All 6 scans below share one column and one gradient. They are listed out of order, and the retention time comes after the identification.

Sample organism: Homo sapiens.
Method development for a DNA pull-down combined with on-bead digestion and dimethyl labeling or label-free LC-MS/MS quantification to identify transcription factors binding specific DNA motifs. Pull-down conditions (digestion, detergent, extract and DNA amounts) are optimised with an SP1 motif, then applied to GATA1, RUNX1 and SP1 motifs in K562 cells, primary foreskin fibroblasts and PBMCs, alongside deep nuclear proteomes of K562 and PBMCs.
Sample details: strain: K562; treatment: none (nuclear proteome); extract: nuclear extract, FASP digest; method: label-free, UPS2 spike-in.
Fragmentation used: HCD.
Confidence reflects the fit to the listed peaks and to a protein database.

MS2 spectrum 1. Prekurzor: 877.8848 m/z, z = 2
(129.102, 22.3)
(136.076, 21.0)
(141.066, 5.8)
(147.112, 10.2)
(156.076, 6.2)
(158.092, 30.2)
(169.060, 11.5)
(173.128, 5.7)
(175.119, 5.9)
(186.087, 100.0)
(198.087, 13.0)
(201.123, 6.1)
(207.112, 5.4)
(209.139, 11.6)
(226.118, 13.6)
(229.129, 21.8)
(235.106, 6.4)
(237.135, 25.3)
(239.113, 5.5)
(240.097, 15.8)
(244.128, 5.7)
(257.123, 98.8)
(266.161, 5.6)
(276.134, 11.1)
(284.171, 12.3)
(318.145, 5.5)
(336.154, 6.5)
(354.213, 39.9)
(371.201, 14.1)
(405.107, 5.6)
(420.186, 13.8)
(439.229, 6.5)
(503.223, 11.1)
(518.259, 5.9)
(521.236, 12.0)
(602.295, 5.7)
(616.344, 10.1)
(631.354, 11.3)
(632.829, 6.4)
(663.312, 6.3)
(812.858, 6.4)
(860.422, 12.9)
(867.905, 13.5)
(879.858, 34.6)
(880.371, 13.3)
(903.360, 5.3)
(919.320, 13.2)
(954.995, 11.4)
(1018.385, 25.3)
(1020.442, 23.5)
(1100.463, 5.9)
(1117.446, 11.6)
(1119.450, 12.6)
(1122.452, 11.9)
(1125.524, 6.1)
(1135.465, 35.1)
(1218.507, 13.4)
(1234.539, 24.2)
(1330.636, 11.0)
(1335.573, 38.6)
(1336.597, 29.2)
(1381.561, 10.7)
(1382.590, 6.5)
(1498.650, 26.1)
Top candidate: NAAYTVDC(cam)EDYVHVV
Estimated probability: 99%
Peaks accounted for: 186.09 b2; 257.12 b3; 354.21 y3; 1335.57 y11; 1135.47 y9; 158.09 a2; 1498.65 y12; 237.14 VH internal; 1234.54 y10; 1020.44 y8; 229.13 a3; 136.08 imm. Y; 240.10 b3-NH3; 420.19 b4; 860.42 y7; 521.24 b5; 209.14 VH-CO internal; 169.06 b2-NH3; 503.22 b5-H2O; 616.34 y5; 336.15 AYT internal; 235.11 AY internal; 201.12 TV internal; 602.30 b6-H2O; 173.13 TV-CO internal; 405.11 DC(cam)E internal; 239.11 b3-H2O; 318.15 AYT-H2O internal; 207.11 AY-CO internal
tR = 137.3 min

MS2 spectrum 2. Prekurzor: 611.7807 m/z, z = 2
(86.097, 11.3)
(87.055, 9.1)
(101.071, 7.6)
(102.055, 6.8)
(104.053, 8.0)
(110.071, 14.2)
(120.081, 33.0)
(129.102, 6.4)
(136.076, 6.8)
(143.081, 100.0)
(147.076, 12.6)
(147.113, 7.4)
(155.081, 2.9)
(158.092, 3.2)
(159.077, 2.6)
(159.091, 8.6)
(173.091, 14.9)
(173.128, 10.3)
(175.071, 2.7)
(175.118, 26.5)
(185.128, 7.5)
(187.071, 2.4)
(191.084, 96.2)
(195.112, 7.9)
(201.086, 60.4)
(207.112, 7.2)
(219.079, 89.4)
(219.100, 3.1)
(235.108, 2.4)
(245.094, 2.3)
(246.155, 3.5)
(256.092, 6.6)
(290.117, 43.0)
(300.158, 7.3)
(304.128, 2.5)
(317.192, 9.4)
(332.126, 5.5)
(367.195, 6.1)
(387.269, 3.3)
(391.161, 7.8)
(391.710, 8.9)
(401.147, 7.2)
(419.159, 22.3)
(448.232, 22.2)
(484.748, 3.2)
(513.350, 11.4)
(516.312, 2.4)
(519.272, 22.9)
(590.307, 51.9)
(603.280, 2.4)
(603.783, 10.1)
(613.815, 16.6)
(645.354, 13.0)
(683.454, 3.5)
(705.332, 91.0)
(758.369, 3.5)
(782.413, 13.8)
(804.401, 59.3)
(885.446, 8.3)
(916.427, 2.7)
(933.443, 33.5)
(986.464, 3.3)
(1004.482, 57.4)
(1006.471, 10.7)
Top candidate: SMAEVDAAMAAR
Estimated probability: 99%
Peaks accounted for: 143.08 AA internal; 191.08 a2; 705.33 y7; 219.08 b2; 201.09 AE internal; 804.40 y8; 1004.48 y10; 590.31 y6; 290.12 b3; 933.44 y9; 175.12 y1; 519.27 y5; 419.16 b4; 448.23 y4; 173.09 AE-CO internal; 317.19 y3; 104.05 imm. M; 391.16 a4; 401.15 b4-H2O; 102.06 imm. E; 332.13 MAE internal; 246.16 y2; 986.46 y10-H2O; 158.09 y1-NH3; 159.08 DA-CO internal; 187.07 DA internal
tR = 92.0 min

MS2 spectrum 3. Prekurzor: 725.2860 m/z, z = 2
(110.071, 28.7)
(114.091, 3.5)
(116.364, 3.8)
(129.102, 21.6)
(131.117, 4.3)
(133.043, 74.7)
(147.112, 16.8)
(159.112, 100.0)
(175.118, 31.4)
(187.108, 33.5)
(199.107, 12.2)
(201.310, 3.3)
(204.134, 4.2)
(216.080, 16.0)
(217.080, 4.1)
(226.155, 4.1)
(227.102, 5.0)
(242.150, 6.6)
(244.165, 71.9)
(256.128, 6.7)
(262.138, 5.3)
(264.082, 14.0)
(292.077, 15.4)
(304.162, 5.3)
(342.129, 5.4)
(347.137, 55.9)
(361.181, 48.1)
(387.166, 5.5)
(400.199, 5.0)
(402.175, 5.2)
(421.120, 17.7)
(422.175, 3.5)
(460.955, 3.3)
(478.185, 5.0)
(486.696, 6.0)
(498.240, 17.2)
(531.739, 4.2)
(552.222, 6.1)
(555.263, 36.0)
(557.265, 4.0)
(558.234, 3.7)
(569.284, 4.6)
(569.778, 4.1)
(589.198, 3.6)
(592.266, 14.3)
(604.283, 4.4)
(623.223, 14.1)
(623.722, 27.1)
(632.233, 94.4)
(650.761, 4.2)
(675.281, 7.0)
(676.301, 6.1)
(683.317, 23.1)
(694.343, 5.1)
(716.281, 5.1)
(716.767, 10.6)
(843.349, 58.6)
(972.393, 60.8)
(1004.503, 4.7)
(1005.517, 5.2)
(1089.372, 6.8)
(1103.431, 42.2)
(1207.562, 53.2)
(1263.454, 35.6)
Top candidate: SVC(cam)MEC(cam)QGHGER
Estimated probability: 99%
Peaks accounted for: 159.11 a2; 632.23 y10 2+; 133.04 imm. C(cam); 972.39 y8; 843.35 y7; 347.14 b3; 361.18 y3; 1103.43 y9; 555.26 y5; 1263.45 y10; 187.11 b2; 175.12 y1; 110.07 imm. H; 623.72 y10-NH3 2+; 683.32 y6; 421.12 C(cam)ME internal; 498.24 y4; 292.08 C(cam)M internal; 623.22 y10-H2O 2+; 264.08 C(cam)M-CO internal; 716.77 prec-NH3 2+; 1089.37 b9; 552.22 y9 2+; 486.70 y8 2+; 304.16 y2; 716.28 prec-H2O 2+; 478.19 b4; 422.18 y7 2+
tR = 23.7 min

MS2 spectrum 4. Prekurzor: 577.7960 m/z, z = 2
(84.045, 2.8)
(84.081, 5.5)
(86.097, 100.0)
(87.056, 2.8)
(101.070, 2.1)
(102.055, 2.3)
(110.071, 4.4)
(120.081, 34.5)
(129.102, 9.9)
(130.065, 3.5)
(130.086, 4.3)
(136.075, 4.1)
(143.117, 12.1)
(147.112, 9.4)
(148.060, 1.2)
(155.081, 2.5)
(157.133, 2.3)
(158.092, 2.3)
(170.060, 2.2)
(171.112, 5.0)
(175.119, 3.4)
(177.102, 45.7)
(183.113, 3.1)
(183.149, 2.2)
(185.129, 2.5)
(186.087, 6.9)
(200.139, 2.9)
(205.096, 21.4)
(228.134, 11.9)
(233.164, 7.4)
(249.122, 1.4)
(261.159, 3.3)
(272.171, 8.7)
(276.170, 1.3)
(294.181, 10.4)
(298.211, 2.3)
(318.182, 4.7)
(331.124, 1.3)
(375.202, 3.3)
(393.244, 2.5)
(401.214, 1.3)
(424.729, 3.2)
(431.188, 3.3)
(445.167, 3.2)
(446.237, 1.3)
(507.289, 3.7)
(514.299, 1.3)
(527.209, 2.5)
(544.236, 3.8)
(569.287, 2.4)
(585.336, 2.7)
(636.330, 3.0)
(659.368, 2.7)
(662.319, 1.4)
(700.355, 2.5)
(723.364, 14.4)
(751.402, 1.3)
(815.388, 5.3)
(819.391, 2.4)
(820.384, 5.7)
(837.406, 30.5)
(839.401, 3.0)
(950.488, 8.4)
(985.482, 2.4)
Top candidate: GFINSENVFK
Estimated probability: 99%
Peaks accounted for: 86.10 imm. L/I; 177.10 a2; 120.08 imm. F; 837.41 y7; 205.10 b2; 723.36 y6; 228.13 IN internal; 294.18 y2; 129.10 y1-H2O; 147.11 y1; 950.49 y8; 233.16 FI-CO internal; 820.38 y7-NH3; 84.08 imm. K-NH3; 318.18 b3; 130.09 y1-NH3; 507.29 y4; 261.16 FI internal; 375.20 FIN internal; 445.17 NSEN internal; 636.33 y5; 200.14 IN-CO internal; 87.06 imm. N; 84.05 imm. E-H2O; 393.24 y3; 819.39 y7-H2O; 569.29 prec-NH3 2+; 102.06 imm. E; 331.12 NSE internal; 276.17 y2-H2O
tR = 124.6 min

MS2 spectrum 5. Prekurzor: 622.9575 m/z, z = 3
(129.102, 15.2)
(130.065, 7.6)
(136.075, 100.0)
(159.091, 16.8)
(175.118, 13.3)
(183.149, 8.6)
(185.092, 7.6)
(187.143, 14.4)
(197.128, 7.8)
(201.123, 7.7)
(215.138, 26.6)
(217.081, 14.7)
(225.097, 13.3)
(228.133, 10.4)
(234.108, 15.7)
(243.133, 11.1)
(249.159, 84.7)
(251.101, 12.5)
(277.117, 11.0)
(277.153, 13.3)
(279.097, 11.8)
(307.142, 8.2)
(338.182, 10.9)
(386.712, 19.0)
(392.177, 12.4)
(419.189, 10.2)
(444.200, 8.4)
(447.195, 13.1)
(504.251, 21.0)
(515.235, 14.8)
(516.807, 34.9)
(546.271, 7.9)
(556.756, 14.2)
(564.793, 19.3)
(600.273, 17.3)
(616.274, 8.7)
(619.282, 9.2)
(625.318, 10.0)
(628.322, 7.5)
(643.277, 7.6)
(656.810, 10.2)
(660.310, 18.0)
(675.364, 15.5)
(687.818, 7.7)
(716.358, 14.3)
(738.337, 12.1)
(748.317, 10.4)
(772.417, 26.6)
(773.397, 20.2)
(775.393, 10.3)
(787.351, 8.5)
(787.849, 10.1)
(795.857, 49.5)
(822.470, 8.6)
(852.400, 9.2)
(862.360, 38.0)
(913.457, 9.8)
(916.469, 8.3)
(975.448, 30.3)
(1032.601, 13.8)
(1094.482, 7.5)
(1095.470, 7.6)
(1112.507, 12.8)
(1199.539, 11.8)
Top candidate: YIDYLSHLNEDNNTR
Estimated probability: 99%
Peaks accounted for: 136.08 imm. Y; 249.16 a2; 795.86 y13 2+; 862.36 y7; 975.45 y8; 504.25 y4; 600.27 y10 2+; 556.76 y9 2+; 225.10 SH internal; 277.15 b2; 175.12 y1; 1112.51 y9; 251.10 DY-CO internal; 392.18 b3; 738.34 y12 2+; 279.10 DY internal; 1199.54 y10; 338.18 LSH internal; 748.32 y6; 228.13 LN internal; 656.81 y11 2+; 787.85 b13-NH3 2+; 852.40 y14 2+; 619.28 y5; 616.27 b10-NH3 2+; 787.35 b13-H2O 2+; 201.12 LS internal; 1095.47 y9-NH3; 1094.48 y9-H2O
tR = 117.9 min

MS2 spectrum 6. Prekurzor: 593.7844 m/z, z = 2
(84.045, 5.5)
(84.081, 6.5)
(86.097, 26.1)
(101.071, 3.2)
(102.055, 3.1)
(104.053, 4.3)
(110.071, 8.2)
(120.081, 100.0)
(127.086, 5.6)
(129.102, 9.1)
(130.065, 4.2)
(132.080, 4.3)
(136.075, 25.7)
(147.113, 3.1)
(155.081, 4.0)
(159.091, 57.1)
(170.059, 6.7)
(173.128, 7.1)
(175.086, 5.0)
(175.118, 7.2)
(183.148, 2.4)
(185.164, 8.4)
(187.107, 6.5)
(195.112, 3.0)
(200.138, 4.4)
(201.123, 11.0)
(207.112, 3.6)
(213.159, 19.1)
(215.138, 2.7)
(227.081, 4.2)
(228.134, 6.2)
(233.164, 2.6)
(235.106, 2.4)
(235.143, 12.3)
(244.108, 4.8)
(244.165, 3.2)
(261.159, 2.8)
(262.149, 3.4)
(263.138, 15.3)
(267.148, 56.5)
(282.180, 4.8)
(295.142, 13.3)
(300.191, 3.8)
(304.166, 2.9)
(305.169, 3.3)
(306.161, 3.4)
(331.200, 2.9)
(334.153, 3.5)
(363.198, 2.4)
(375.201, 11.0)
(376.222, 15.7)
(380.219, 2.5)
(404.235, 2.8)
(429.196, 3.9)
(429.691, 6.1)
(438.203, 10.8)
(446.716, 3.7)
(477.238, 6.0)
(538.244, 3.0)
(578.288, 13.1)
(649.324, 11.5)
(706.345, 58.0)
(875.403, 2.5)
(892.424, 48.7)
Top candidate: FFWGATNTSR
Estimated probability: 99%
Peaks accounted for: 120.08 imm. F; 706.35 y7; 159.09 imm. W; 267.15 a2; 892.42 y8; 295.14 b2; 578.29 y5; 649.32 y6; 438.20 y8-NH3 2+; 175.12 y1; 477.24 y4; 244.11 WG internal; 446.72 y8 2+; 334.15 FW internal; 262.15 y2; 306.16 FW-CO internal; 538.24 b4; 875.40 y8-NH3; 363.20 y3
tR = 117.2 min